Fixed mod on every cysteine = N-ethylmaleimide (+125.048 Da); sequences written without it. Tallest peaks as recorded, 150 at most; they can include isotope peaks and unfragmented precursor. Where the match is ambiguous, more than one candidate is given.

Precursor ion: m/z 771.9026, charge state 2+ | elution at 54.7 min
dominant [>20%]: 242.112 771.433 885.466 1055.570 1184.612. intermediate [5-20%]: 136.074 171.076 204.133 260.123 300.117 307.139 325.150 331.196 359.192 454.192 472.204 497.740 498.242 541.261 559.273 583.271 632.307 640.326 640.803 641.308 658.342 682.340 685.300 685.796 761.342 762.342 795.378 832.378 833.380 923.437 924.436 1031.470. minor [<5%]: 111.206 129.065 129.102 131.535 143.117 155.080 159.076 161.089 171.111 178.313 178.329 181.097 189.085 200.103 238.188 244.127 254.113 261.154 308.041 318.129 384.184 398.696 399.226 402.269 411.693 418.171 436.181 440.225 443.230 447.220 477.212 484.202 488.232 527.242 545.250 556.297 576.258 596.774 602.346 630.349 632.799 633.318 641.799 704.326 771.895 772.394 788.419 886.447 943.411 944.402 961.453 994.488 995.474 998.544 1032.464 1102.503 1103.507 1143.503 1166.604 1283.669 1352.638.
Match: TSAVEGLPGEAEVVGK
Confidence: almost certain
Alternative assignments: none
Modifications: none; Formula: C66H111N17O25; Calculated monoisotopic mass: 1541.7937 Da; Intensity explained: 45%; Backbone bonds with an ion: 10 of 15; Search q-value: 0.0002
Annotated peaks:
| m/z | ion |
|---|---|
| 204.133 | y2 |
| 402.269 | y4 |
| 602.346 | y6 |
| 788.419 | y8 |
| 885.466 | y9 |
| 443.230 | y9²⁺ |
| 998.544 | y10 |
| 1055.570 | y11 |
| 1184.612 | y12 |
| 1283.669 | y13 |
| 189.085 | b2 |
| 260.123 | b3 |
| 359.192 | b4 |
| 488.232 | b5 |
| 545.250 | b6 |
| 658.342 | b7 |
| 129.102 | y1-H2O |
| 1166.604 | y12-H2O |
| 171.076 | b2-H2O |
| 242.112 | b3-H2O |
| 527.242 | b6-H2O |
| 640.326 | b7-H2O |
| 923.437 | b10-H2O |
| 994.488 | b11-H2O |
| 161.089 | a2 |
| 331.196 | a4 |
| 771.895 | precursor²⁺ |
| 143.117 | int(AV-CO) |
| 155.080 | int(PG) |
| 159.076 | int(SA) |
| 171.111 | int(AV) |
| 484.202 | int(PGEAE) |
| 583.271 | int(PGEAEV) |
| 772.394 | precursor²⁺ iso1 |
| 924.436 | b10-H2O iso1 |

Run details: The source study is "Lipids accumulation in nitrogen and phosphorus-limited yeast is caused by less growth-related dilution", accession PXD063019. The study covers Yarrowia lipolytica and Rhodotorula toruloides. Recorded for this sample: strain: IFO0880; material: cells; method: label-free data-dependent acquisition, Orbitrap Fusion Lumos. Proteins were cut into peptides with trypsin. Peptide fragmentation: HCD.